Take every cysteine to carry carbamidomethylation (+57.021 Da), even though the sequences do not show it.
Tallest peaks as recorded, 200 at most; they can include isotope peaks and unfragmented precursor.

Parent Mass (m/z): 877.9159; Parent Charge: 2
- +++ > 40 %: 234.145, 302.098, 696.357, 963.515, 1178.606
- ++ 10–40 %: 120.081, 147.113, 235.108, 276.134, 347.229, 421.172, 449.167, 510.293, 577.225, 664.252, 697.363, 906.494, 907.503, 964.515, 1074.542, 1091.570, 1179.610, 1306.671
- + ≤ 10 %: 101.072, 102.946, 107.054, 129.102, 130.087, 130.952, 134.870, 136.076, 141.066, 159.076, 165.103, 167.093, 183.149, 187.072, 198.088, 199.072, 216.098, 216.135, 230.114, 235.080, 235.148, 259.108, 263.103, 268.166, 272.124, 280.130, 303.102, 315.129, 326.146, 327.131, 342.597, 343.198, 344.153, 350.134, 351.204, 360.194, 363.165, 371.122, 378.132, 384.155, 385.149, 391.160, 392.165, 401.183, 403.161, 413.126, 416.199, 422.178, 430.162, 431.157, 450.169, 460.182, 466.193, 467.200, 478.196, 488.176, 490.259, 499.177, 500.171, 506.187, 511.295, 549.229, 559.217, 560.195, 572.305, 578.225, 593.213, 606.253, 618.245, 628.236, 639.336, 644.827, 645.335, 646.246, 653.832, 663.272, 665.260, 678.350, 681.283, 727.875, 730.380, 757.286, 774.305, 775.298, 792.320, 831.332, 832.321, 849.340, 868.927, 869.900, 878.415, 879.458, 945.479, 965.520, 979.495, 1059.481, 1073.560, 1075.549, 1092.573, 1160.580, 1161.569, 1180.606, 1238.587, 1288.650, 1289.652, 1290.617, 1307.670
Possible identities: {"ADDFQSQGPIGEYLSK": 0.99}
PTMs: none
Elemental formula: C77H115N19O28
Share of listed intensity explained: 86%
Backbone bonds with an ion: 13 of 15
Ions assigned:
y9: 963.52
b3: 302.10
y11: 1178.61
y6: 696.36
y2: 234.15
a4: 421.17
y9 isotope: 964.52
y8: 906.49
y11 isotope: 1179.61
y4: 510.29
b4: 449.17
immonium F: 120.08
y3: 347.23
b5: 577.23
y10: 1091.57
internal FQ: 276.13
y10-NH3: 1074.54
y1: 147.11
y6 isotope: 697.36
internal DF-CO: 235.11
y8 isotope: 907.50
y12: 1306.67
b6: 664.25
internal DFQ: 391.16
b2: 187.07
y1-H2O: 129.10
internal DF: 263.10
internal DDFQ: 506.19
b8: 849.34
y10 isotope: 1092.57
y4 isotope: 511.30
b6-H2O: 646.25
b7: 792.32
y5: 639.34
y10-NH3 isotope: 1075.55
b3 isotope: 303.10
b7-H2O: 774.31
b4-H2O: 431.16
immonium Q: 101.07
y2-H2O: 216.14
immonium Y: 136.08
y12 isotope: 1307.67
internal QS: 216.10
internal DDF: 378.13
b5 isotope: 578.23
y12-H2O++ isotope: 645.34
a4 isotope: 422.18
y11 2nd isotope: 1180.61
y12-H2O++: 644.83
internal DFQS: 478.20
y1-NH3: 130.09
b5-H2O: 559.22
y12-H2O: 1288.65
y10-H2O: 1073.56
b6 isotope: 665.26
b8-H2O: 831.33
b10: 1059.48
y9 2nd isotope: 965.52
b5-NH3: 560.20
b4 isotope: 450.17
y12++: 653.83
y2 isotope: 235.15
y6-H2O: 678.35
internal GEY: 350.13
a5: 549.23
a2: 159.08
internal DFQ isotope: 392.17
internal QS-H2O: 198.09
internal FQS: 363.17
internal GPI: 268.17

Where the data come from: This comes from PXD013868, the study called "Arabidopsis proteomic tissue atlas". Organism: Arabidopsis thaliana. The enzyme used for digestion was trypsin. Setup: Q Exactive HF, HCD.